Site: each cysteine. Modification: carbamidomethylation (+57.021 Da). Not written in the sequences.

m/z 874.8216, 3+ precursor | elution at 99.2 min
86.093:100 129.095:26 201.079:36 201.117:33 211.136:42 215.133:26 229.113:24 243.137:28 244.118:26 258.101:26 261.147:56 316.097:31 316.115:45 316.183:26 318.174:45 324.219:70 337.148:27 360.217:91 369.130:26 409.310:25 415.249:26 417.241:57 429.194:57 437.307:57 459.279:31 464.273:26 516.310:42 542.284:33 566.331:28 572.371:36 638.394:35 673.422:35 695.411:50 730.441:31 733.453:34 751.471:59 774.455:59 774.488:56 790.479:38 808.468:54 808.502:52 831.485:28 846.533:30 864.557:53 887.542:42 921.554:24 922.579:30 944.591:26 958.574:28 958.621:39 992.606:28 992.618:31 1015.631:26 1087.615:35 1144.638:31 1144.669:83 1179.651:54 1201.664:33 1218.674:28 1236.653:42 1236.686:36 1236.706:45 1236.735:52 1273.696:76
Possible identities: none found
Measured neutral mass: 2621.443 Da

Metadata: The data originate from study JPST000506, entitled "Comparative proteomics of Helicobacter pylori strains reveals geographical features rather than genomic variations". Peptides were generated by digestion with trypsin.